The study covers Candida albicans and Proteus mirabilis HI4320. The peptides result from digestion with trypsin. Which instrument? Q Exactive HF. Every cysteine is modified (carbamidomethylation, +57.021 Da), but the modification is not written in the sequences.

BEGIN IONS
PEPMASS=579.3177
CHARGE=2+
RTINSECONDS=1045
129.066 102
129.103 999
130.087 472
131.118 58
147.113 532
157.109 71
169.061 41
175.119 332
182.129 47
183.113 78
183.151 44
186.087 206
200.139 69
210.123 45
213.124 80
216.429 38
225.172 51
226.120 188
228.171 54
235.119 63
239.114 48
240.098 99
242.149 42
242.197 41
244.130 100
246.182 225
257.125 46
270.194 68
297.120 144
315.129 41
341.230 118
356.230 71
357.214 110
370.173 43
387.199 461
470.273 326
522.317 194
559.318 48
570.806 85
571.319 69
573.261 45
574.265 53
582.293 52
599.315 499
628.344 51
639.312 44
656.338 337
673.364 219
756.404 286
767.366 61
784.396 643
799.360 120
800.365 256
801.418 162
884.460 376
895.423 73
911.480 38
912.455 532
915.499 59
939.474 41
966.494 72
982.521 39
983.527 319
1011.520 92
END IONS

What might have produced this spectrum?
{"RIAEEGQQVK": "99%"}

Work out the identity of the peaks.
mz,ion
147.113,y1
246.182,y2
559.318,y5
270.194,b2
341.230,b3
470.273,b4
599.315,b5
656.338,b6
784.396,b7
912.455,b8
1011.520,b9
129.103,y1-H2O
130.087,y1-NH3
228.171,y2-H2O
356.230,y3-H2O
357.214,y3-NH3
582.293,b5-NH3
639.312,b6-NH3
767.366,b7-NH3
895.423,b8-NH3
242.197,a2
571.319,a5
628.344,a6
756.404,a7
884.460,a8
983.527,a9
570.806,precursor-NH3 2+
186.087,int GQ
257.125,int QQ
297.120,int EGQ-H2O
315.129,int EGQ

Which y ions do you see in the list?
y1, y2 and y5.

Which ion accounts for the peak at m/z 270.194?
The peak at m/z 270.194 is assigned to b2, which represents the first 2 residues (RI), charge 1+.

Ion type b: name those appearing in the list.
b2, b3, b4, b5, b6, b7, b8 and b9.